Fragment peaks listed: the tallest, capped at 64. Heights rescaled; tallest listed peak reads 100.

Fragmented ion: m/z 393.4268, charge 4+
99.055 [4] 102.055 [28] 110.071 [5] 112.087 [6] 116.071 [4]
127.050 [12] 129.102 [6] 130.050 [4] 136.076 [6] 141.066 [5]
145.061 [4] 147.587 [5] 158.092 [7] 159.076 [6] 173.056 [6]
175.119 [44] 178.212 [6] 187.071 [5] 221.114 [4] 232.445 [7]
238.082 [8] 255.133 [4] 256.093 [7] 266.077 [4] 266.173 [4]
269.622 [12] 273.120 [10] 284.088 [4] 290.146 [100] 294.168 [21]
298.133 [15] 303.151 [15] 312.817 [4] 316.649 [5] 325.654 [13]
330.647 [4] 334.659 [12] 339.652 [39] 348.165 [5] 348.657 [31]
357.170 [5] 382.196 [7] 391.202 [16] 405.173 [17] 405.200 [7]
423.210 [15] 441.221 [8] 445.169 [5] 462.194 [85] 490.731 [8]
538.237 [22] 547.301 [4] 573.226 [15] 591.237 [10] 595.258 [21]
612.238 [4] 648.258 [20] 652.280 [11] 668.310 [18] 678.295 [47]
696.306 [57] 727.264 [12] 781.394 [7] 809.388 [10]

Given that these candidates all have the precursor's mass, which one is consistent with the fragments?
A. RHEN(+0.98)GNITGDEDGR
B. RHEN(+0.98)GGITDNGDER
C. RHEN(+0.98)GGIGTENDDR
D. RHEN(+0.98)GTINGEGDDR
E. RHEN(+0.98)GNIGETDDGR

The answer is D, RHEN(+0.98)GTINGEGDDR. Matches among the b and y ions: 11 for A, 9 for B, 12 for C, 18 for D and 9 for E.

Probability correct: 99%
Matched peaks: {"imm. E": 102.055, "imm. H": 110.071, "imm. R-17": 112.087, "int GT-18": 141.066, "int N(+0.98)G-28": 145.061, "b2^2": 147.587, "y1-17": 158.092, "int GT": 159.076, "int N(+0.98)G": 173.056, "y1": 175.119, "int GE": 187.071, "a2": 266.173, "b4^2": 269.622, "y2-17": 273.120, "y2": 290.146, "b2": 294.168, "b5^2": 298.133, "b6-18^2": 339.652, "b6^2": 348.657, "y3": 405.173, "b7^2": 405.200, "b3": 423.210, "y4-17": 445.169, "y4": 462.194, "b9^2": 490.731, "b4": 538.237, "y5-18": 573.226, "y5": 591.237, "b5": 595.258, "y6": 648.258, "a6": 668.310, "b6-18": 678.295, "b6": 696.306, "a7": 781.394, "b7": 809.388}